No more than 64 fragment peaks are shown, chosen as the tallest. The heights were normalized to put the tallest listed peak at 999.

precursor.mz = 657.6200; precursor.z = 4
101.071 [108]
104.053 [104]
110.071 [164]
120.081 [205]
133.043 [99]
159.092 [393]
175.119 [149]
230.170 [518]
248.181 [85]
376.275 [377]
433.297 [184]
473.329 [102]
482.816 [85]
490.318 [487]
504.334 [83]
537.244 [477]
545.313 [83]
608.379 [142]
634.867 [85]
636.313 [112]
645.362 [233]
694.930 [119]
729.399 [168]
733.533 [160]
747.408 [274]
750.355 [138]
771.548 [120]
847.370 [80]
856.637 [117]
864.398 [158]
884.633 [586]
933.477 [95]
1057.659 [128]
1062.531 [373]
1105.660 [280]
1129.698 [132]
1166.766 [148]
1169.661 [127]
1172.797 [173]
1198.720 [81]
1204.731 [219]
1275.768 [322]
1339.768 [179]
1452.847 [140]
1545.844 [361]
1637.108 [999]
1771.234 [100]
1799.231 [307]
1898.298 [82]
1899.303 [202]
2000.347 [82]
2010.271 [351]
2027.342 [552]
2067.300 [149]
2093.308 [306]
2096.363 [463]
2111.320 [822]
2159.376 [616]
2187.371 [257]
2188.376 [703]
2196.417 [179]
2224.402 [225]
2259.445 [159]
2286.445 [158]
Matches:
- (tmt)-DSITTWEILAVSM(ox)SDK(tmt)K(tmt) - 0.99
PTMs: a TMT 6/10/11-plex tag on the N-terminus, oxidation on M13, a TMT 6/10/11-plex tag on K16 and a TMT 6/10/11-plex tag on K17 | Formula: C108[13C]12H198N23[15N]3O36S | Calculated monoisotopic mass: 2626.4496 Da | Precursor mass error: +0.5 ppm | Cleavages seen: 10 of 16 | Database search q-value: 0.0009 | Species: Homo sapiens | Order not fixed by the main ion series: D1-I3, W6-E7, M13-D15
Assigned peaks: 376.275 = y1; 733.533 = y2; 1169.661 = y6; 634.867 = y7++; 1339.768 = y8; 1452.847 = y9; 545.313 = b3; 747.408 = b5; 1062.531 = b7; 1545.844 = b12; 1105.660 = y6-CH4SO; 1204.731 = y7-CH4SO; 1275.768 = y8-CH4SO; 729.399 = b5-H2O; 104.053 = Imm-M; 159.092 = Imm-W; 230.170 = intact tag

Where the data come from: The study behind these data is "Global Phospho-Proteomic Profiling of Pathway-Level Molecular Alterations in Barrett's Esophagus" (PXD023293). Species sampled: Homo sapiens. Sample conditions: material: esophageal biopsy; multiplexed: Barrett's esophagus, paired adjacent normal and non-Barrett's control biopsies. Protein digestion was performed with trypsin. Measurements were performed with Q Exactive HF-X as the instrument. The software merged each recognised isotope cluster into one peak at charge 1.